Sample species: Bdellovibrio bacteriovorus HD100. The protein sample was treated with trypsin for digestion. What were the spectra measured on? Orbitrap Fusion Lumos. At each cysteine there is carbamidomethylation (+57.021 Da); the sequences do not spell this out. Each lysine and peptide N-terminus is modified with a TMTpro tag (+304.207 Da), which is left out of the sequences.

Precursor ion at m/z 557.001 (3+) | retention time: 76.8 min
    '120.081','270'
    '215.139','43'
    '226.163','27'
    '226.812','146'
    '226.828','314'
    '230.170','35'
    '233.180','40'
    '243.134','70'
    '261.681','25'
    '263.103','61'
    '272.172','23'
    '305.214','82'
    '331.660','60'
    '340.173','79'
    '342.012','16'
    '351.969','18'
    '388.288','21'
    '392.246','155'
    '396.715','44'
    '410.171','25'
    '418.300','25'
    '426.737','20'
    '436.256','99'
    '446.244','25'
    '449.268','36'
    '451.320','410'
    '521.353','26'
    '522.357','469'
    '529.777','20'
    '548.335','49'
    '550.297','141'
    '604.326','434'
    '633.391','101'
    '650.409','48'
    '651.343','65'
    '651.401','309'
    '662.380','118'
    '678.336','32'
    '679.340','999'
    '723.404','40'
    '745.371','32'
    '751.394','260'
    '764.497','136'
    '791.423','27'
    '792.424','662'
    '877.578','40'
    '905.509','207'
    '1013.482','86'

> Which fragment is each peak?
451.320 y(1) +K, 226.163 y(1)(2+), 522.357 y(2) +A, 261.681 y(2)(2+), 651.401 y(3) +E, 436.256 b(1) +M, 550.297 b(2) +N, 679.340 b(3) +E, 792.424 b(4) +I, 905.509 b(5) +I, 633.391 y(3)-H2O, 651.343 a(3), 215.139 internal EI-CO, 243.134 internal EI, 305.214 cleaved tag

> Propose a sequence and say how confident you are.
MNEIILEAK
Assignment confidence: 0.99

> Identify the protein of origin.
Oligopeptide ABC transporter, ATP-binding protein (appF, Q6ML32), residues 3 to 11.

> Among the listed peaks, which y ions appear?
y1, y2 and y3.

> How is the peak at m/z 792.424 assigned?
For m/z 792.424, the assignment is b(4): the first 4 residues (MNEI), charge 1+.

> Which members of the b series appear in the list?
b1, b2, b3, b4 and b5.